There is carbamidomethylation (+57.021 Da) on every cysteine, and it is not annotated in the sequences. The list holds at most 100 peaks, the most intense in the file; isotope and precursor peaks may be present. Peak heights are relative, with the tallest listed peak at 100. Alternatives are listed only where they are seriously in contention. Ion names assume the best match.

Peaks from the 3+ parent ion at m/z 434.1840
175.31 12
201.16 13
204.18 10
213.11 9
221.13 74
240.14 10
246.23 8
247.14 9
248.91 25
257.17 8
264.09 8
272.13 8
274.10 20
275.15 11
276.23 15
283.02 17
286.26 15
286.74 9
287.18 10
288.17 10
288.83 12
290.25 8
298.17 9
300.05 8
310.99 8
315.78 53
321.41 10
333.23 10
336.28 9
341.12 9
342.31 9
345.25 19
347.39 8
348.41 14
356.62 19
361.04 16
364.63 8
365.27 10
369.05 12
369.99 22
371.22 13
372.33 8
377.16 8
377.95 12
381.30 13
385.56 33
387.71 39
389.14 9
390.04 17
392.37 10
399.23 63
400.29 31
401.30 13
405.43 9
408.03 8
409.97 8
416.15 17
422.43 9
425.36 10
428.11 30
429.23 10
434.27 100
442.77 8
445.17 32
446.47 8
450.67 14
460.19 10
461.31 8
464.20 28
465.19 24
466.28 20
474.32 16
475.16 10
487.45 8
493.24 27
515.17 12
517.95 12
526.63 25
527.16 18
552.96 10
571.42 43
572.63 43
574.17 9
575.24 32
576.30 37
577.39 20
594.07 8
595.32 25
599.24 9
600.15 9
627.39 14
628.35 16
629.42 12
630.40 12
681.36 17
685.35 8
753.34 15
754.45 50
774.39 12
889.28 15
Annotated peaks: 175.31: y1 +R, 246.23: y2 +A, 333.23: y3 +S, 493.24: y4 +C, 315.78: y5++ +H, 774.39: y7 +GS, 387.71: y7++, 889.28: y8 +D, 445.17: y8++, 526.63: y9++ +Y, 336.28: b6++, 221.13: a2
Sequence: TFYDGSHCSAR
Match confidence: very strong, 99%
Close rivals: none
Molecular formula: C54H77N17O19S
Mass error: -0.0 ppm
Backbone bonds with an ion: 8 of 10
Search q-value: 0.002
Taxon: Mus musculus
Cleavage: one end was not made by the enzyme

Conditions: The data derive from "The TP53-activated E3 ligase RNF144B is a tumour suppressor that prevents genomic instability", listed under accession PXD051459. The sample comes from Mus musculus. Experimental condition: material: oncogene-expressing (E1A, HRas G12V) mouse embryonic fibroblasts; genotype: control shRNA (Renilla); medium: DMEM with 10% FBS. The protease here was trypsin. Tandem mass spectra were obtained on Orbitrap Eclipse by means of HCD fragmentation. MS2 resolution: low (0.5 m/z tolerance).